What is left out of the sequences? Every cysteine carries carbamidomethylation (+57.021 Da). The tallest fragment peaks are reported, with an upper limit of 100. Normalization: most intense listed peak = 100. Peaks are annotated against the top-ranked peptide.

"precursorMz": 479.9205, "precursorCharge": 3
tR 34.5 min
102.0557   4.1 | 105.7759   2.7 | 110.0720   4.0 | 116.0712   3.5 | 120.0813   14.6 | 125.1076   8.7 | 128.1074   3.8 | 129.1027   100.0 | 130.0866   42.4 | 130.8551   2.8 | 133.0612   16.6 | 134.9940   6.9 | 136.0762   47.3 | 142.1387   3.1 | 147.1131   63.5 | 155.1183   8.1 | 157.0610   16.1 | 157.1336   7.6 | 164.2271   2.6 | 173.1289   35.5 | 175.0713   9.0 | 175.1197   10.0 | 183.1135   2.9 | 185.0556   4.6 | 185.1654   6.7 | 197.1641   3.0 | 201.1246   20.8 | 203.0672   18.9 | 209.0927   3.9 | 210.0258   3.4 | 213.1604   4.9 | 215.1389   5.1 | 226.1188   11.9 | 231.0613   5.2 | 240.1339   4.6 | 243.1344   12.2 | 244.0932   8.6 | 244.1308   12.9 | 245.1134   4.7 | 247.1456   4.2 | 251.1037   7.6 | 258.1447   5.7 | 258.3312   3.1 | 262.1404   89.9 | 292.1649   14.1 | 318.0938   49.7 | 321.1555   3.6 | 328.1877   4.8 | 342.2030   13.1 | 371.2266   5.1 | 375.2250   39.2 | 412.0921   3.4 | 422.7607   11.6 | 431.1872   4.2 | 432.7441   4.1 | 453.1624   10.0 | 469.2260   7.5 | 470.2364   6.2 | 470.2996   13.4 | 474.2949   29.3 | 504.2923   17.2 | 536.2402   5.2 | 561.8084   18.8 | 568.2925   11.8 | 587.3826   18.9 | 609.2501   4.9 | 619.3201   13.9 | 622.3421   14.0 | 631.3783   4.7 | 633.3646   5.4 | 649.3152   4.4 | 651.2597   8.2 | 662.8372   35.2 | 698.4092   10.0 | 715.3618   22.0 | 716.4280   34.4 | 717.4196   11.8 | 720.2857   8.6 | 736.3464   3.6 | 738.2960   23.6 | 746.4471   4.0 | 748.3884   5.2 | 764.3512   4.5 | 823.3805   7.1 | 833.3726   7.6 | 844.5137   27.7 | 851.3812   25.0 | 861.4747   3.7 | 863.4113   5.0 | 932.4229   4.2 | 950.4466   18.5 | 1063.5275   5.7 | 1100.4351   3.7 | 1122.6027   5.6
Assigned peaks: 147.1131 is y1, 262.1404 is y2, 375.2250 is y3, 474.2949 is y4, 587.3826 is y5, 716.4280 is y6, 844.5137 is y7, 422.7607 is y7(2+), 504.2923 is y8(2+), 1122.6027 is y9, 561.8084 is y9(2+), 619.3201 is y10(2+), 662.8372 is y11(2+), 201.1246 is b2, 851.3812 is b7, 1063.5275 is b9, 129.1027 is y1-H2O, 130.0866 is y1-NH3, 244.1308 is y2-H2O, 245.1134 is y2-NH3, 698.4092 is y6-H2O, 183.1135 is b2-H2O, 833.3726 is b7-H2O, 173.1289 is a2, 823.3805 is a7, 175.0713 is int SD-CO, 185.0556 is int SD-H2O, 185.1654 is int IV-CO, 203.0672 is int SD, 213.1604 is int IV, 215.1389 is int EI-CO, 231.0613 is int DD, 240.1339 is int KE-H2O, 243.1344 is int EI, 258.1447 is int KE, 292.1649 is int YK, 318.0938 is int SDD, 328.1877 is int VID, 342.2030 is int EIV, 470.2996 is int KEIV, 536.2402 is int DYKE, 102.0557 is imm. E, 136.0762 is imm. Y
Proposed peptides:
#1 LSDDYKEIVIDK (confidence 99%)
Modifications: none
Molecular formula: C64H104N14O23
Theoretical neutral mass: 1436.7399 Da
Precursor mass error: -0.1 ppm
Explained intensity: 71%
Cleavages seen: 11 of 11
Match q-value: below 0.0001
Protein's organism: Gibberella zeae
Neutral mass: 1436.740 Da
Stretches of unproven order: none

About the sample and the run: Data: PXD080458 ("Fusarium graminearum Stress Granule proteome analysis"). The material is from Fusarium graminearum. Conditions of this sample: extract: stress granule-enriched fraction. Proteins were cut into peptides with trypsin. The experiment used Q Exactive as its mass spectrometer.